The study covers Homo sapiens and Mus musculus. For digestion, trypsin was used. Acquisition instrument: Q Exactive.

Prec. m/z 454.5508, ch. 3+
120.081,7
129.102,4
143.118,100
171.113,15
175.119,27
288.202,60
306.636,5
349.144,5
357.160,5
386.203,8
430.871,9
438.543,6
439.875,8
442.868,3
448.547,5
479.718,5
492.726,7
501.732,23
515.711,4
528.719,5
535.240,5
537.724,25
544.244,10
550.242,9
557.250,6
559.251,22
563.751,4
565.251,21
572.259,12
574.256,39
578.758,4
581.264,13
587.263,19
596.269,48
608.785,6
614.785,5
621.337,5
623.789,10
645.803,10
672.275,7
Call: AVGSISSTAFDIR with a calcium ion in place of two protons (+37.947 Da); the site is not settled - 0.35; alternatively anything else - 0.65
Assigned peaks: 175.12 = y1, 288.20 = y2, 596.27 = y11++, 645.80 = y12++, 430.87 = y12+++, 171.11 = b2, 587.26 = y11-H2O++, 143.12 = a2, 448.55 = prec-H2O+++, 120.08 = imm F